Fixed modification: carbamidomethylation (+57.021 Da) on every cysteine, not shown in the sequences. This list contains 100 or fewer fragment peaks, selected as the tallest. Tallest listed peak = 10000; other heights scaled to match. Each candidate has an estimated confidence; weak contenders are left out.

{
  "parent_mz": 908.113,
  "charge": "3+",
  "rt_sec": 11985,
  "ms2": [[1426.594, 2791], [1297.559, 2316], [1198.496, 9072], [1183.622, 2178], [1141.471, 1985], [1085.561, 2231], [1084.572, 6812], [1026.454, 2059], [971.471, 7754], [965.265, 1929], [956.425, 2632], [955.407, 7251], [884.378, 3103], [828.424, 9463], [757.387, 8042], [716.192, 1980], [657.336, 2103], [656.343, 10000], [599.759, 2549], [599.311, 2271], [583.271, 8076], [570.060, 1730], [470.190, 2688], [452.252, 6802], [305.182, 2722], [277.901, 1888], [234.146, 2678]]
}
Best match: DPEQIDWAADGVEIVLE(me)ATGFFASK - 90%
Matched intensity: 85%
Bond coverage: 19 of 24
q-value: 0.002
Neutral mass: 2721.317 Da
Assignments:
- 234.146: y(2)
- 305.182: y(3)
- 452.252: y(4)
- 470.190: b(4)
- 583.271: b(5)
- 599.311: y(5)
- 656.343: y(6)
- 757.387: y(7)
- 828.424: y(8)
- 884.378: b(7)
- 955.407: b(8)
- 971.471: y(9)
- 1026.454: b(9)
- 1084.572: y(10)
- 1141.471: b(10)
- 1183.622: y(11)
- 1198.496: b(11)
- 1297.559: b(12)
- 1426.594: b(13)

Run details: The sample was obtained from Streptococcus mutans serotype C. The sample: material: cytoplasmic membrane; medium: Terleckyj defined medium; genotype: sfp deletion. The peptides come from proteins digested with trypsin. The mass spectrometer used for acquisition was Q Exactive HF.